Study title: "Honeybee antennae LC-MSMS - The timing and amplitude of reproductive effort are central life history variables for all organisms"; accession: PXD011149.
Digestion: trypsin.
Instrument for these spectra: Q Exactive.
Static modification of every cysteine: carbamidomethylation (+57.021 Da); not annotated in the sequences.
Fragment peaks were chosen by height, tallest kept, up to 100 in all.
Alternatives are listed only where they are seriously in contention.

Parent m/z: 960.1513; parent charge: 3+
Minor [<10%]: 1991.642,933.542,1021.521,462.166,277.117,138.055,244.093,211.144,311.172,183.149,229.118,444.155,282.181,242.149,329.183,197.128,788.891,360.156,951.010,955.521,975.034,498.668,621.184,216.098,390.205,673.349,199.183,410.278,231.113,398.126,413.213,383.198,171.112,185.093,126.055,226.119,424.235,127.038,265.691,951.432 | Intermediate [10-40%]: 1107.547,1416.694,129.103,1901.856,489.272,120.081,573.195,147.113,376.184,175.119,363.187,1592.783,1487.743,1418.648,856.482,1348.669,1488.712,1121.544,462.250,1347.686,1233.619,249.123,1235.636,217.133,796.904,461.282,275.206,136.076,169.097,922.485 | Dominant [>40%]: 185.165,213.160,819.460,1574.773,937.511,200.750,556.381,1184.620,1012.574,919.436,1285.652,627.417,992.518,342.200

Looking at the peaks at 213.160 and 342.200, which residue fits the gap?
Here the gap is 129.040, a match for glutamate (E) with its residue mass of 129.043.

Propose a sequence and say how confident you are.
IVEFLQSMNEISAMTGDGVNDAPALKK
Reliability: secure

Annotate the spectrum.
imm(F) at 120.081, y1-H2O at 129.103, y1 at 147.113, internal AP at 169.097, a2 at 185.165, b2 at 213.160, internal QS at 216.098, internal VE at 229.118, internal LQ at 242.149, internal NE at 244.093, internal EF-CO at 249.123, y2 at 275.206, internal EF at 277.117, internal PAL at 282.181, b3 at 342.200, internal VEF at 376.184, internal SMNE at 462.166, b4 at 489.272, y5 at 556.381, y6 at 627.417, y8 at 856.482, y10 at 1012.574, y12 at 1184.620, y13 at 1285.652, y14 at 1416.694, y15 at 1487.743, y16 at 1574.773